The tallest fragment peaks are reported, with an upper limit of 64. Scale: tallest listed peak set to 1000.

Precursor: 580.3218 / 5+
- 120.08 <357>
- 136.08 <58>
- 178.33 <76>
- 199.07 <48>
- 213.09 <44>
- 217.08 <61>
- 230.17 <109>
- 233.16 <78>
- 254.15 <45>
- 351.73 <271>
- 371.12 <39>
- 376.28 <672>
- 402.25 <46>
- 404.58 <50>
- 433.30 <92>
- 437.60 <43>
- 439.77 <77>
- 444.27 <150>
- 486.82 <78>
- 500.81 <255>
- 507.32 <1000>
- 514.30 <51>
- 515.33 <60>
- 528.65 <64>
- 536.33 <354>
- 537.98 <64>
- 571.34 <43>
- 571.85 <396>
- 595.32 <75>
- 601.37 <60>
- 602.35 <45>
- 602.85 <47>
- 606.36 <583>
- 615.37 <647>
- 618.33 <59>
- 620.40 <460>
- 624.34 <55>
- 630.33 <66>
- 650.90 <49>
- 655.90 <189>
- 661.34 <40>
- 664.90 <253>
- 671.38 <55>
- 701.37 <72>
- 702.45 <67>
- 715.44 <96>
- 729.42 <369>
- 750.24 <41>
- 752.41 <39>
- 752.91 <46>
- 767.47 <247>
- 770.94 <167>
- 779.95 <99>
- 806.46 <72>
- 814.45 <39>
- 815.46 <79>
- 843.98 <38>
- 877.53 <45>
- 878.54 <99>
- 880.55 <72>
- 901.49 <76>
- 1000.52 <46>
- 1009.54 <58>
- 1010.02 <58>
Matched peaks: 376.28 is y1; 507.32 is y2; 620.40 is y3; 767.47 is y4; 880.55 is y5; 702.45 is b2; 351.73 is b2^2; 444.27 is b4^2; 500.81 is b5^2; 536.33 is b6^2; 571.85 is b7^2; 615.37 is b8^2; 664.90 is b9^2; 729.42 is b10^2; 779.95 is b11^2; 815.46 is b12^2; 843.98 is b13^2; 901.49 is b14^2; 606.36 is b8-H2O^2; 655.90 is b9-H2O^2; 770.94 is b11-H2O^2; 806.46 is b12-H2O^2; 1000.52 is b16-H2O^2; 199.07 is internal SE-H2O; 217.08 is internal SE; 120.08 is F immonium; 230.17 is whole tag
Possible identities:
  (tmt)-K(tmt)N(deam)GQLAASVETAGDSELFLMK(tmt) | confident
Mods: a TMT 6/10/11-plex tag on the N-terminus, a TMT 6/10/11-plex tag on K1, deamidation on N2 and a TMT 6/10/11-plex tag on K21
Calculated mass: 2896.5824 Da
Precursor mass error: -3.4 ppm
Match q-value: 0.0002
Protein: Fascin (FSCN1, Q16658)
Location: 359-379
Protein's organism: Homo sapiens
Precursor neutral mass: 2896.573 Da
Stretches of unproven order: K1-N2, G3-Q4, S15-E16

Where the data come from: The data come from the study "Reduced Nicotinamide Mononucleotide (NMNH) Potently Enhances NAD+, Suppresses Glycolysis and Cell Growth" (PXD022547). The sample under study is from Homo sapiens. For digestion, trypsin was used. Measured on Orbitrap Fusion Lumos (HCD).